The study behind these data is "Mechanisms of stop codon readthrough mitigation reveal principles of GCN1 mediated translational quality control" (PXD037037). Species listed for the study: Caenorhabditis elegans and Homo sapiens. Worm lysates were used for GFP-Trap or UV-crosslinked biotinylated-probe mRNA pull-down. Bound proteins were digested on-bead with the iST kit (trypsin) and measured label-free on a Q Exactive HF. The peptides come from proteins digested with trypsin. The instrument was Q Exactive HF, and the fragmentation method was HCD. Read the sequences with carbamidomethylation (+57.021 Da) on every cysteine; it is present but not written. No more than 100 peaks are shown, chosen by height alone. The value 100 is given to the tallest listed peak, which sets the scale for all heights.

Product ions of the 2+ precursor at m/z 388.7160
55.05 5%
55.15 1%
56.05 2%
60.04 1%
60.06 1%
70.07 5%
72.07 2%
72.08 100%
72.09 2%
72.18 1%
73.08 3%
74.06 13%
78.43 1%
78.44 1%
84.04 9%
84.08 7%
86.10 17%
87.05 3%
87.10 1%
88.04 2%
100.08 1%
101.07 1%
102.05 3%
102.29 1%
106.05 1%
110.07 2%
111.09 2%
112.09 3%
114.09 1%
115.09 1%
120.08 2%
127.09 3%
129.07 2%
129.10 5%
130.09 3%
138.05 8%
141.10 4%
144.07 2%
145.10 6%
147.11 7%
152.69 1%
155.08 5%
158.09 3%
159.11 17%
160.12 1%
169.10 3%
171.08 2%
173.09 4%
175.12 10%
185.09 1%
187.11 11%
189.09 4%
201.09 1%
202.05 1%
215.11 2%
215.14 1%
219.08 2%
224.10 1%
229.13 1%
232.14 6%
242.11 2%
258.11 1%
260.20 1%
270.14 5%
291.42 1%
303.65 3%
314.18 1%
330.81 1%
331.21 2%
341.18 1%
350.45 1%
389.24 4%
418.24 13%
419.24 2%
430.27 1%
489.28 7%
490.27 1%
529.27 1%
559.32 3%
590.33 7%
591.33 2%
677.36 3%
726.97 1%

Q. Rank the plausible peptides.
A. VSTASVGR - 99%

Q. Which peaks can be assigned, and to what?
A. 72.08 -> immonium V, 159.11 -> a_2, 74.06 -> immonium T, 418.24 -> y_4, 187.11 -> b_2, 175.12 -> y_1, 489.28 -> y_5, 590.33 -> y_6, 232.14 -> y_2, 145.10 -> internal TA-CO, 155.08 -> internal TA-H2O, 270.14 -> b_3-H2O, 173.09 -> internal TA, 189.09 -> internal ST, 73.08 -> immonium V iso1, 169.10 -> b_2-H2O, 677.36 -> y_7, 158.09 -> y_1-NH3, 112.09 -> immonium R-NH3, 591.33 -> y_6 iso1, 419.24 -> y_4 iso1, 331.21 -> y_3, 171.08 -> internal ST-H2O, 215.11 -> y_2-NH3, 60.04 -> immonium S, 314.18 -> y_3-NH3, 160.12 -> a_2 iso1, 341.18 -> b_4-H2O

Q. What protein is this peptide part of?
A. Ribosome biogenesis regulatory protein homolog (RRS1, Q15050, Homo sapiens), residues 227 to 234.

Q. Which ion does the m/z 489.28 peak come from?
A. At m/z 489.28 the ion is y_5, which denotes the last 5 residues (ASVGR), charge 1+.

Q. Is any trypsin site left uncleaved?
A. No, none.

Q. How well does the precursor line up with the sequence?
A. Error -1.8 ppm vs. calculated m/z 388.7167.